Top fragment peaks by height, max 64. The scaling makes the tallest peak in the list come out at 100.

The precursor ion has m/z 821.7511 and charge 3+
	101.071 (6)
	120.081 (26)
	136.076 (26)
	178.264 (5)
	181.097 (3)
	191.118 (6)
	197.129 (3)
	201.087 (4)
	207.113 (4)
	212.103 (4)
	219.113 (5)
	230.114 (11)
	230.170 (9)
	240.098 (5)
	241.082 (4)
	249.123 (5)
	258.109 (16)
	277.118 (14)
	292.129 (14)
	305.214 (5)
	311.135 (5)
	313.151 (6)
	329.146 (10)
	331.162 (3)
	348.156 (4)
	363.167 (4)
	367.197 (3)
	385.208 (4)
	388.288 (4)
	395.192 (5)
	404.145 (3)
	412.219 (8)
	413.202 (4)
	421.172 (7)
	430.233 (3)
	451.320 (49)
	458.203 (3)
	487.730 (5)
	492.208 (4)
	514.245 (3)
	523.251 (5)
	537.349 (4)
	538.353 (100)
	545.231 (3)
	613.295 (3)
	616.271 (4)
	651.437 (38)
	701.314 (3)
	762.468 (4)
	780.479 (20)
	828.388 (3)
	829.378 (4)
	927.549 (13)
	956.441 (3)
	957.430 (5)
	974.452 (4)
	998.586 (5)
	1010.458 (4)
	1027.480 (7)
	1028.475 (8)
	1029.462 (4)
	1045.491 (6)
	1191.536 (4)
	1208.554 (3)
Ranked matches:
  QTTVSNSQQAYQEAFEISK(+304.21)	confident, 99%
Mods: a TMTpro tag on K19; Precursor error: +2.6 ppm; Share of listed intensity explained: 85%; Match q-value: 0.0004; Organism: Mus musculus
Peak labels:
ion	m/z
y1	451.320
y2	538.353
y3	651.437
y4	780.479
y5	927.549
y6	998.586
b2	230.114
b3	331.162
b4	430.233
b9	974.452
b10	1045.491
b11	1208.554
y4-H2O	762.468
b2-H2O	212.103
b3-H2O	313.151
b4-H2O	412.219
b4-NH3	413.202
b6-H2O	613.295
b7-NH3	701.314
b8-H2O	828.388
b9-H2O	956.441
b9-NH3	957.430
b10-H2O	1027.480
b10-NH3	1028.475
b11-NH3	1191.536
a1	101.071
int(AF-CO)	191.118
int(EA)	201.087
int(AF)	219.113
int(QE-H2O)	240.098
int(FE-CO)	249.123
int(QE)	258.109
int(FE)	277.118
int(YQ)	292.129
int(QEA-H2O)	311.135
int(QEA)	329.146
int(EAF)	348.156
int(QAY)	363.167
int(YQE)	421.172
int(NSQQ)	458.203
int(AYQE)	492.208
Imm-F	120.081
Imm-Y	136.076
intact tag	305.214

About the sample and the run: The sample comes from Mus musculus. The study asks how mutant CHCHD10 drives metabolic rewiring and the mitochondrial integrated stress response in the heart before bioenergetic failure. Heart tissue from CHCHD10 knock-in mutant mice and wild-type controls was profiled by proteomics. Protease used: trypsin. These are HCD spectra acquired on Orbitrap Fusion Lumos.